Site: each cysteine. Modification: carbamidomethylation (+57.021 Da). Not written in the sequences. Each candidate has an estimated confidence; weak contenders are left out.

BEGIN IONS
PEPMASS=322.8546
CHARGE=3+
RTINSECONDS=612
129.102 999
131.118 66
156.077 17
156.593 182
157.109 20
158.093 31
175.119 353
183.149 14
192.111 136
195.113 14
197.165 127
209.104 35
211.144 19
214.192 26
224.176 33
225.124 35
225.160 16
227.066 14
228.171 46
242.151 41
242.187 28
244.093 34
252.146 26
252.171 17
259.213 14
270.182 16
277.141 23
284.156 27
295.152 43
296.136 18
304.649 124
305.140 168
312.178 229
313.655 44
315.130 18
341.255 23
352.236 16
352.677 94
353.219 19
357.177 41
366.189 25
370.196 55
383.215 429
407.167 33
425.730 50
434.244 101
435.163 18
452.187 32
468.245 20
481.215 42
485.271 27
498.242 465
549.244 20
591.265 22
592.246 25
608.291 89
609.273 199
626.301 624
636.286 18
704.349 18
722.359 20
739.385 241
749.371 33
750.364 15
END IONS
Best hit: VKIQDAHR [0.99]
Modifications: none
Cleavages seen: 7 of 7
Protein match: WD repeat-containing protein 1 (WDR1, O75083)
Protein positions: 568-575
Precursor neutral mass: 965.542 Da
Order not shown by the fragments: none
What each peak is: 626.30 y(5), 498.24 y(4), 383.22 y(3), 175.12 y(1), 739.39 y(6), 312.18 y(2), 609.27 y(5)-NH3, 156.59 y(2)²⁺, 305.14 y(5)-NH3²⁺, 192.11 y(3)²⁺, 304.65 y(5)-H2O²⁺, 434.24 y(7)²⁺, 608.29 y(5)-H2O, 370.20 y(6)²⁺, 425.73 y(7)-NH3²⁺, 228.17 b(2), 313.66 y(5)²⁺, 295.15 y(2)-NH3, 481.22 y(4)-NH3, 242.15 int IQ, 357.18 int IQD, 209.10 int AH, 244.09 int QD, 452.19 int QDAH, 158.09 y(1)-NH3, 242.19 int KI, 485.27 int KIQD, 214.19 int KI-CO, 366.19 y(3)-NH3, 341.26 b(3), 722.36 y(6)-NH3, 157.11 y(1)-H2O, 211.14 b(2)-NH3, 315.13 int QDA

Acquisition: The material is from Homo sapiens. Experimental condition: clinical group: histologically normal; time: fetal; material: ovary; extract: basic reversed-phase peptide fractionation; method: basic reversed-phase fractionation, LTQ Orbitrap Elite; fraction: 21. Digestion of the proteins employed trypsin. Method used for fragmentation: HCD.